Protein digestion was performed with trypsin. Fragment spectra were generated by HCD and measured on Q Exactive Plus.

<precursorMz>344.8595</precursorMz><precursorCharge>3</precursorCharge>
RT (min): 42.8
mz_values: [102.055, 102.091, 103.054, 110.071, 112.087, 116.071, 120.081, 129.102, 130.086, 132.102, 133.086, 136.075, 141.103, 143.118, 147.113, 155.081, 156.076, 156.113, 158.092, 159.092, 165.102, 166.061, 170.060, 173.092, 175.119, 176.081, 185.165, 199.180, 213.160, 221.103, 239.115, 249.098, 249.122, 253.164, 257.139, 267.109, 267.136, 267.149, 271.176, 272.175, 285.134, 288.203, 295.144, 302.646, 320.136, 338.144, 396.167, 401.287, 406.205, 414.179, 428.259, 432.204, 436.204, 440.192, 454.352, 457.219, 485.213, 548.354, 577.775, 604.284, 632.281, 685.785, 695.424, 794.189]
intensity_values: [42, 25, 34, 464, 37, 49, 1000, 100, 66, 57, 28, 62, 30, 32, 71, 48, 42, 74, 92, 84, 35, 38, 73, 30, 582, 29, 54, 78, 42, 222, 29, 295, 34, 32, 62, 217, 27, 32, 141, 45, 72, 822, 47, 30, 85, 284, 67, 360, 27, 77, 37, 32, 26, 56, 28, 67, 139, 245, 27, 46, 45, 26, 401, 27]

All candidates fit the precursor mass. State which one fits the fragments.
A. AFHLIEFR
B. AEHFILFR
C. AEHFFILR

Best fit: C
Ion matches (b and y): 1 for A, 5 for B and 8 for C.

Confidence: confident
Interpreted peaks:
E immonium	102.055
H immonium	110.071
R-NH3 immonium	112.087
F immonium	120.081
y1-NH3+	158.092
a2+	173.092
y1+	175.119
internal EH-CO	239.115
internal EH-H2O	249.098
internal HF-CO	257.139
internal EH	267.109
internal FF-CO	267.149
y2-NH3+	271.176
internal HF	285.134
y2+	288.203
internal FF	295.144
b3-H2O+	320.136
b3+	338.144
internal EHF-H2O	396.167
y3+	401.287
internal EHF	414.179
internal HFF	432.204
a4+	457.219
b4+	485.213
y4+	548.354
a5+	604.284
b5+	632.281
y5+	695.424